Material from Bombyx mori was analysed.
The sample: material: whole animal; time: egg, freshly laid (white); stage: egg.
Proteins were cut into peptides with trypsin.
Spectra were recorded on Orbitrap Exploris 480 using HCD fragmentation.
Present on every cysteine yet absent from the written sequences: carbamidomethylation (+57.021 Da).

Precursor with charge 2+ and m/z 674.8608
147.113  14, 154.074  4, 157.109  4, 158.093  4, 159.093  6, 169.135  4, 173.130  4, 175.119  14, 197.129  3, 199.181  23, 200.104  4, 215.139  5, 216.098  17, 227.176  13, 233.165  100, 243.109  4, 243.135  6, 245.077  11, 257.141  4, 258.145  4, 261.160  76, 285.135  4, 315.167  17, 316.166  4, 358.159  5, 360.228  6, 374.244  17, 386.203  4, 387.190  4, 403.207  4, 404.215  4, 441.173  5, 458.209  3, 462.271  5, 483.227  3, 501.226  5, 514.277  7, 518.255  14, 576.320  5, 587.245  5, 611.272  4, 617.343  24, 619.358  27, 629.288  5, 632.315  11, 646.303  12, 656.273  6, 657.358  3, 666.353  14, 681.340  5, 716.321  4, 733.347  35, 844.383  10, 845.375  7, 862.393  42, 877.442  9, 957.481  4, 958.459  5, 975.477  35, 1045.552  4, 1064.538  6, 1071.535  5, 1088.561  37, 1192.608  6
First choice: FILLESQNQEK
Probability: 99%
Formula: C60H97N15O20
Calculated monoisotopic mass: 1347.7034 Da
Precursor error: +2.7 ppm
Backbone bonds with an ion: 7 of 10
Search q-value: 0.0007
Source protein: DNA repair protein RAD50 (A0A8R2LWW5)
Protein positions: 355-365
Taxon: Bombyx mori
Interpreted peaks:
147.113  14 y1, 154.074  4 ?, 157.109  4 ?, 158.093  4 ?, 159.093  6 ?, 169.135  4 ?, 173.130  4 ?, 175.119  14 ?, 197.129  3 ?, 199.181  23 internal IL-CO, 200.104  4 ?, 215.139  5 internal LE-CO, 216.098  17 internal SQ, 227.176  13 internal IL, 233.165  100 a2, 243.109  4 internal QN, 243.135  6 internal LE, 245.077  11 ?, 257.141  4 ?, 258.145  4 y2-H2O, 261.160  76 b2, 285.135  4 ?, 315.167  17 ?, 316.166  4 ?, 358.159  5 ?, 360.228  6 ?, 374.244  17 b3, 386.203  4 y3-H2O, 387.190  4 y3-NH3, 403.207  4 ?, 404.215  4 y3, 441.173  5 ?, 458.209  3 ?, 462.271  5 ?, 483.227  3 ?, 501.226  5 y4-NH3, 514.277  7 ?, 518.255  14 y4, 576.320  5 ?, 587.245  5 ?, 611.272  4 ?, 617.343  24 ?, 619.358  27 ?, 629.288  5 y5-NH3, 632.315  11 ?, 646.303  12 ?, 656.273  6 ?, 657.358  3 ?, 666.353  14 p-NH3++, 681.340  5 ?, 716.321  4 y6-NH3, 733.347  35 y6, 844.383  10 y7-H2O, 845.375  7 ?, 862.393  42 y7, 877.442  9 ?, 957.481  4 ?, 958.459  5 y8-NH3, 975.477  35 y8, 1045.552  4 ?, 1064.538  6 ?, 1071.535  5 y9-NH3, 1088.561  37 y9, 1192.608  6 ?